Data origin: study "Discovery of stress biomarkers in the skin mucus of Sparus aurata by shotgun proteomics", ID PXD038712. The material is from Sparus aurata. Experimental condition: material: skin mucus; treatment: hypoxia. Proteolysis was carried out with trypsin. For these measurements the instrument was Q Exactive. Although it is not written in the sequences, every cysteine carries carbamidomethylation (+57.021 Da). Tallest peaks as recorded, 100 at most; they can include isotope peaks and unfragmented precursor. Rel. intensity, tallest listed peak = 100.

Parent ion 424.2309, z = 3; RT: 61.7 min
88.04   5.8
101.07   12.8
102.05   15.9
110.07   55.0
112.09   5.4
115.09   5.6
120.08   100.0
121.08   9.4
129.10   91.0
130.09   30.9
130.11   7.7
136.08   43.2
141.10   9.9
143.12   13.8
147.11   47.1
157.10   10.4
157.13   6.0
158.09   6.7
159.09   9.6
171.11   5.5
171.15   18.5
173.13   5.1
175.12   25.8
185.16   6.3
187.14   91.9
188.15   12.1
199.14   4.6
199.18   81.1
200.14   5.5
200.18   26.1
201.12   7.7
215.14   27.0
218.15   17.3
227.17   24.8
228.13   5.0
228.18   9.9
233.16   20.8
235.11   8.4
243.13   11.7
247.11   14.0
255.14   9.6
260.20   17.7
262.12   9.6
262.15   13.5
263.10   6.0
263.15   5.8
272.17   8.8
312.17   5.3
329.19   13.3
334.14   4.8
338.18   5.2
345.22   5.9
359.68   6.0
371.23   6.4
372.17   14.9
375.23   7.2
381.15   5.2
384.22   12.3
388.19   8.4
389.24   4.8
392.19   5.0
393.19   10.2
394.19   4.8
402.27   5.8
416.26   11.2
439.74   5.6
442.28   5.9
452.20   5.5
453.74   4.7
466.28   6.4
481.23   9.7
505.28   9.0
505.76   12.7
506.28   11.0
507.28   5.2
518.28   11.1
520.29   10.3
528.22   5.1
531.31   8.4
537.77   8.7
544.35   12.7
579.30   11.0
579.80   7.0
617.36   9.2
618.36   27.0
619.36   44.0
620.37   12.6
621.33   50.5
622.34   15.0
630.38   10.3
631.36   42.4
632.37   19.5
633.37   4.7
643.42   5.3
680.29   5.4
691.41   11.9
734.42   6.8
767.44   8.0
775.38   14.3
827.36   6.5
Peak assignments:
y1 147.11
y2 218.15
y4 402.27
y5 531.31
y6 630.38
y7 767.44
y7++ 384.22
y9++ 505.76
y10++ 579.30
y1-H2O 129.10
y1-NH3 130.09
y2-H2O 200.14
y2-NH3 201.12
y8-H2O++ 439.74
a2 233.16
internal NEH 381.15
internal FNEH 528.22
imm. E 102.05
imm. H 110.07
imm. F 120.08
imm. F M+1 121.08
y1-H2O M+1 130.11
y10++ M+1 579.80
Potential peptides:
1) LFNEHVEALAK (99%)
Error: -0.7 ppm
Explained intensity: 32%
Backbone bonds with an ion: 8 of 10
Precursor neutral mass: 1269.671 Da
Order not shown by the fragments: N3-E4, A8-L9